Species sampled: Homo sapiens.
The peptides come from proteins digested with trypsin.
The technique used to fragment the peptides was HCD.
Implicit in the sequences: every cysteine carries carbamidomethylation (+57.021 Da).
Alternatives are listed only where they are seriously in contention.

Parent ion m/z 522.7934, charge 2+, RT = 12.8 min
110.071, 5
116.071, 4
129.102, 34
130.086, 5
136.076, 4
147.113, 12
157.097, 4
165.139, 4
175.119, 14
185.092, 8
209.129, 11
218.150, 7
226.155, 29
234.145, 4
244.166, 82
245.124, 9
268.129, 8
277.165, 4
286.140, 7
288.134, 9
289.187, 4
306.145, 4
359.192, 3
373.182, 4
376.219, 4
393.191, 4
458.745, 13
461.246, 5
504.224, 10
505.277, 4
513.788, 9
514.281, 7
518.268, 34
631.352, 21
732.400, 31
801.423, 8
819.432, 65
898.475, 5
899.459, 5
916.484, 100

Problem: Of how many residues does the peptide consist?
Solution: Residue count: 10.

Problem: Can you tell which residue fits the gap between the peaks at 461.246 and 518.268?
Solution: The residue mass of glycine (G) is 57.021, which matches the gap of 57.022.

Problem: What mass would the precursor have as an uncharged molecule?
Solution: 1043.572 Da, obtained as 2 × (m/z − 1.00728).

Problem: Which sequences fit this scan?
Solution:
1) KPSTLGANTR - confident

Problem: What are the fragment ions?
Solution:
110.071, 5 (unknown)
116.071, 4 (unknown)
129.102, 34 (unknown)
130.086, 5 (unknown)
136.076, 4 (unknown)
147.113, 12 (unknown)
157.097, 4 (internal PS-CO)
165.139, 4 (unknown)
175.119, 14 (y1)
185.092, 8 (internal PS)
209.129, 11 (b2-NH3)
218.150, 7 (unknown)
226.155, 29 (b2)
234.145, 4 (unknown)
244.166, 82 (unknown)
245.124, 9 (unknown)
268.129, 8 (internal PST-H2O)
277.165, 4 (unknown)
286.140, 7 (internal PST)
288.134, 9 (unknown)
289.187, 4 (unknown)
306.145, 4 (unknown)
359.192, 3 (internal STLG)
373.182, 4 (y3-NH3)
376.219, 4 (unknown)
393.191, 4 (unknown)
458.745, 13 (y9(2+))
461.246, 5 (y4)
504.224, 10 (unknown)
505.277, 4 (unknown)
513.788, 9 (precursor-H2O(2+))
514.281, 7 (precursor-NH3(2+))
518.268, 34 (y5)
631.352, 21 (y6)
732.400, 31 (y7)
801.423, 8 (y8-H2O)
819.432, 65 (y8)
898.475, 5 (y9-H2O)
899.459, 5 (y9-NH3)
916.484, 100 (y9)

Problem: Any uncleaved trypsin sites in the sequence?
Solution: No.

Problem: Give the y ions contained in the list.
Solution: y1, y4, y5, y6, y7, y8 and y9.

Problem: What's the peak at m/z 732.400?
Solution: Ion y7 is the peak at m/z 732.400: the last 7 residues (TLGANTR), charge 1+.